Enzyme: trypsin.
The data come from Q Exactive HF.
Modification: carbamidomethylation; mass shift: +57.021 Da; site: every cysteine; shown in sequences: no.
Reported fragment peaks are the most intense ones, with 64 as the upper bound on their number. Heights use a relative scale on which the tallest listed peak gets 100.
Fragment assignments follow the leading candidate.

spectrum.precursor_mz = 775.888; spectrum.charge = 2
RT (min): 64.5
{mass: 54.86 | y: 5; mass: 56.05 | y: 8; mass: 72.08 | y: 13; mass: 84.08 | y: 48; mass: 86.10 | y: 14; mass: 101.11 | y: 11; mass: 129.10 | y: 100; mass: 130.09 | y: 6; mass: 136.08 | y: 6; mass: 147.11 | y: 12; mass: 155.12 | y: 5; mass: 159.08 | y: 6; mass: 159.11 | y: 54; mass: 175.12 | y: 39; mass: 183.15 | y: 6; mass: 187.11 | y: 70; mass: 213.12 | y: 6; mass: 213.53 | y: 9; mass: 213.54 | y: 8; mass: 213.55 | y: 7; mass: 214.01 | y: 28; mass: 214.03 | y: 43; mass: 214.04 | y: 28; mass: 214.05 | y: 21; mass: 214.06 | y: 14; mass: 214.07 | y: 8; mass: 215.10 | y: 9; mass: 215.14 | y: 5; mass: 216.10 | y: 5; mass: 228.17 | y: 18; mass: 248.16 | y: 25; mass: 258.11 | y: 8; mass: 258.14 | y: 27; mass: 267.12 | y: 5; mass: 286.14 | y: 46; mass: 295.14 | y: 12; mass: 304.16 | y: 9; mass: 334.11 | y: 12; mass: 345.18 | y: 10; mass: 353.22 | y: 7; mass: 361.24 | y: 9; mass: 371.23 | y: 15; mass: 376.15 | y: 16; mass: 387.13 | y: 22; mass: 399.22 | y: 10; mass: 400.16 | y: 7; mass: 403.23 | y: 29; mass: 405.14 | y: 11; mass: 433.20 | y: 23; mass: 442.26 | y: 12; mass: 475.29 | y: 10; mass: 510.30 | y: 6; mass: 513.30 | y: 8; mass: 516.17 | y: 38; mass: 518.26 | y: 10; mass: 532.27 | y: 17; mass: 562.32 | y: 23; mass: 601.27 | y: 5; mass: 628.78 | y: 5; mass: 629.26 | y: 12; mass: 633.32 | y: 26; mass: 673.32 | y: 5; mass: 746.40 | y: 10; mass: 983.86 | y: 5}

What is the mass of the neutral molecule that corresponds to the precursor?
From (m/z − 1.00728) × 2 we get 1549.761 Da.

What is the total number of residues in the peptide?
Number of residues: 13.

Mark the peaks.
* 175.12 = y(1) +R
* 403.23 = y(3) +LD
* 518.26 = y(4) +D
* 228.17 = b(2) +KV
* 371.23 = b(3) +E[Methyl]
* 442.26 = b(4) +A
* 513.30 = b(5) +A
* 353.22 = b(3)-H2O
* 101.11 = a(1)
* 72.08 = immonium V
* 84.08 = immonium K-NH3
* 86.10 = immonium L/I
* 136.08 = immonium Y

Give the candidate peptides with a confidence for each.
KVE[Methyl]AADEYIDLDR (highly likely)

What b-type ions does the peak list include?
b2, b3, b4 and b5.